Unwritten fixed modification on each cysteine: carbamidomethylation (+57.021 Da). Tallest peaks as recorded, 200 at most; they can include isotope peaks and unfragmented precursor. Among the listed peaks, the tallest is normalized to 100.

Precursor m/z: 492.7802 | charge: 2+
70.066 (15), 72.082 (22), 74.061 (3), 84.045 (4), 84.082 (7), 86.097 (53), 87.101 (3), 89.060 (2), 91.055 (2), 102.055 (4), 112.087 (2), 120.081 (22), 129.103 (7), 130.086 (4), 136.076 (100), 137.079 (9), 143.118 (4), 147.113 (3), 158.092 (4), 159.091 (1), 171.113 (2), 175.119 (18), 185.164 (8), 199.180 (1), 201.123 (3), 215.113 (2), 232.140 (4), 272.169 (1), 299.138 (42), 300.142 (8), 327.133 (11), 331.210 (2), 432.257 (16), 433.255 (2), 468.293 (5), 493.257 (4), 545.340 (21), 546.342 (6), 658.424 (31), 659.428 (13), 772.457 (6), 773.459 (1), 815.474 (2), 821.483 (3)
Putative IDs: {"YYLLTVGR": 0.99}
Modified residues: none | Elemental formula: C47H73N11O12 | Monoisotopic mass: 983.5440 Da | Bond coverage: 7 of 7 | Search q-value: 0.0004 | From protein: Probable eukaryotic initiation factor 4A (LMXM_34_3100, E9B6I9) | Order not fixed by the main ion series: none
Assigned peaks: imm. V at 72.08, imm. T at 74.06, imm. L/I at 86.10, imm. L/I iso1 at 87.10, imm. R-NH3 at 112.09, imm. Y at 136.08, imm. Y iso1 at 137.08, y1-NH3 at 158.09, y1 at 175.12, int TV at 201.12, y2-NH3 at 215.11, y2 at 232.14, a2 at 299.14, a2 iso1 at 300.14, b2 at 327.13, y3 at 331.21, y4 at 432.26, y5 at 545.34, y5 iso1 at 546.34, y6 at 658.42, y6 iso1 at 659.43, y7 at 821.48

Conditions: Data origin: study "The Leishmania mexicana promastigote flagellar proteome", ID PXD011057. In terms of species, the sample is from Leishmania mexicana MHOM/GT/2001/U1103. Calcium shock and shearing, sucrose gradient centrifugation, 1% octylglucoside soluble/insoluble split; SDS-PAGE lanes cut into eight gel slices, TCEP/iodoacetamide, PNGase F deglycosylation, trypsin digestion, C18 desalting; Ultimate 3000 RSLCnano coupled to Q Exactive Orbitrap. Experimental condition: run type: fraction series; time: promastigote stage; material: deflagellated cell bodies; extract: detergent-soluble (1% octylglucoside supernatant); fraction: gel slice 3. Protease used: trypsin. Spectra from Q Exactive.